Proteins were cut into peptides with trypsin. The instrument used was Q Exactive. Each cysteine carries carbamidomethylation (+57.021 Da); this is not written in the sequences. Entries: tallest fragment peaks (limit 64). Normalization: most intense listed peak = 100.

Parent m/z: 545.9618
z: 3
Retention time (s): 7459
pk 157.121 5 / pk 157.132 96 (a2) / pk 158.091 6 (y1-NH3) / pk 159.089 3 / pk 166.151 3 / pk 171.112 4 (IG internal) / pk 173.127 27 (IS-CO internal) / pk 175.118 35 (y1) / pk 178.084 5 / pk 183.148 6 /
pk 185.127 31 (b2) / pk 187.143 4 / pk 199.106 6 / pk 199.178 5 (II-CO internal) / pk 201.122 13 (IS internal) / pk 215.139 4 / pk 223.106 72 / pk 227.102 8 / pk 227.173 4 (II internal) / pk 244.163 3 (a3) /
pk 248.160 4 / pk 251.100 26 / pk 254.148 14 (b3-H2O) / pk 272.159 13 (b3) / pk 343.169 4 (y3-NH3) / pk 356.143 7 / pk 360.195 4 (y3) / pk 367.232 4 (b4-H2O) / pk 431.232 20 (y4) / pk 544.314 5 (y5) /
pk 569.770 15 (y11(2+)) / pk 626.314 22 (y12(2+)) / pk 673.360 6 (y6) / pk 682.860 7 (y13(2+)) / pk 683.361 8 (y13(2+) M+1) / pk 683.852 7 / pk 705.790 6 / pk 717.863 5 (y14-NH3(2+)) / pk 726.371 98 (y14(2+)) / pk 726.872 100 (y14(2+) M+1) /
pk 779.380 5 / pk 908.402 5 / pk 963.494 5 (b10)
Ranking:
- AISIIGLSADEIANAR with a sodium ion in place of a proton (+21.982 Da); the site is not settled, 90%